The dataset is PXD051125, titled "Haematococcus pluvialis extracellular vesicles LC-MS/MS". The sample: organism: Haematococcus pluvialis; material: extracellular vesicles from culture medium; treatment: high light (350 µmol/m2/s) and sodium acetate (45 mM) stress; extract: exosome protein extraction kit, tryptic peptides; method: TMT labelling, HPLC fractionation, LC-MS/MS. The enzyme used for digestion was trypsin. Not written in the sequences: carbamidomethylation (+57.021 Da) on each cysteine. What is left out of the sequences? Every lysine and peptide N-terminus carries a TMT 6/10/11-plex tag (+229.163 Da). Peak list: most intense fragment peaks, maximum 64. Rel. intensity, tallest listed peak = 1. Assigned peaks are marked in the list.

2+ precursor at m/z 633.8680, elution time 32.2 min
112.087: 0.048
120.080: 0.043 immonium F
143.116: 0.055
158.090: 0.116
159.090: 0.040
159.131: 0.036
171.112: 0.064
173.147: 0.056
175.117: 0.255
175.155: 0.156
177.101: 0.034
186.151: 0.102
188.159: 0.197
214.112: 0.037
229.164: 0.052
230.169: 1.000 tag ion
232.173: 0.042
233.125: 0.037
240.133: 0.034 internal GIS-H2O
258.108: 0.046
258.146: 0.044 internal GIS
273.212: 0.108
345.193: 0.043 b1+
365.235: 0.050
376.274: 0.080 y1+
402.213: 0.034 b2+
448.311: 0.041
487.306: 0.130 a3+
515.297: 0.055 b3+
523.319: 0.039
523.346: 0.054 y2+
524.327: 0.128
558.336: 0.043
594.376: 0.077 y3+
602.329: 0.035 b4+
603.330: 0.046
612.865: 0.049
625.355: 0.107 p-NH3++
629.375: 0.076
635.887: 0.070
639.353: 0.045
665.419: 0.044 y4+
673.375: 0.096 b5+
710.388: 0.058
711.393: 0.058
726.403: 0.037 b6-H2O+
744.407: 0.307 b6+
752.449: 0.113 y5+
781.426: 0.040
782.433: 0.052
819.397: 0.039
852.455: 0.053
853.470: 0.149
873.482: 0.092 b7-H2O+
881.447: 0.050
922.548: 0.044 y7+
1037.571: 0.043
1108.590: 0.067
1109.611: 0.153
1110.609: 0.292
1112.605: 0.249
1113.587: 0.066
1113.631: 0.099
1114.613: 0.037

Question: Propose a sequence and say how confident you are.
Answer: {"DGISAAFK": 0.90}

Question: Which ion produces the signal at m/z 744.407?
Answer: The annotation at m/z 744.407 is b6+, which stands for the first 6 residues (DGISAA), charge 1+.